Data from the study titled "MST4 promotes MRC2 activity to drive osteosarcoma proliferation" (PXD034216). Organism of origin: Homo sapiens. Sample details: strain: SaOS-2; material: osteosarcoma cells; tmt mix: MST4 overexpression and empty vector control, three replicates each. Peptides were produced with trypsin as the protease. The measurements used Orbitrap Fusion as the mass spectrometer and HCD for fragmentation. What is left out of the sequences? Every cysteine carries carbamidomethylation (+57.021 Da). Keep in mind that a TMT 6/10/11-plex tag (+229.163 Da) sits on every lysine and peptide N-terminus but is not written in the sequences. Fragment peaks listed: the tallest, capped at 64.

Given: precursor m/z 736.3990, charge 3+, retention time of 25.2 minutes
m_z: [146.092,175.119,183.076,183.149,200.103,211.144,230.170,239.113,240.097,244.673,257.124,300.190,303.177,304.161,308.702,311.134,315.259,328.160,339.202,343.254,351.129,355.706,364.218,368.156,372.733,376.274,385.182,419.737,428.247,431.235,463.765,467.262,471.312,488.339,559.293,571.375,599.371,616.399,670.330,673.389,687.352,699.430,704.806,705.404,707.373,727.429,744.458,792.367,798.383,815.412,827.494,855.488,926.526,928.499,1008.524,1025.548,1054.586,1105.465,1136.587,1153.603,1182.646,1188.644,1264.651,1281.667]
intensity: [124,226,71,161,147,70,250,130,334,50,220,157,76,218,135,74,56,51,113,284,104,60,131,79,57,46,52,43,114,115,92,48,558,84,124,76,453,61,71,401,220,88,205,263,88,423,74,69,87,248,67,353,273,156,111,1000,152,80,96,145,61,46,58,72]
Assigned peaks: y1 (175.119); int. PL-CO (183.149); int. QA (200.103); int. PL (211.144); tag ion (230.170); int. QQ (257.124); y2 (303.177); a1 (315.259); int. QQA (328.160); int. QPL (339.202); b1 (343.254); int. QQQ (385.182); y3 (431.235); int. QQPL (467.262); b2 (471.312); y4 (559.293); a3 (571.375); b3 (599.371); y5-NH3 (670.330); y5 (687.352); a4 (699.430); b4 (727.429); y6-NH3 (798.383); y6 (815.412); a5 (827.494); b5 (855.488); b6 (926.526); y7 (928.499); y8-NH3 (1008.524); y8 (1025.548); b7 (1054.586); y9-NH3 (1136.587); y9 (1153.603); b8 (1182.646); y10 (1281.667)
Rank 1: LQQQQAQQPLQQQQQR
Match probability: 0.99
Mods: only the fixed ones
Elemental formula: C89[13C]4H156N31[15N]O30
Calculated mass: 2206.1770 Da
Mass error: -0.8 ppm
Matched intensity: 66%
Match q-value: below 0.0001
Protein match: Integrator complex subunit 7 (INTS7, Q9NVH2)
Organism: Homo sapiens
Neutral mass: 2206.175 Da
Residues whose order the peaks leave open: none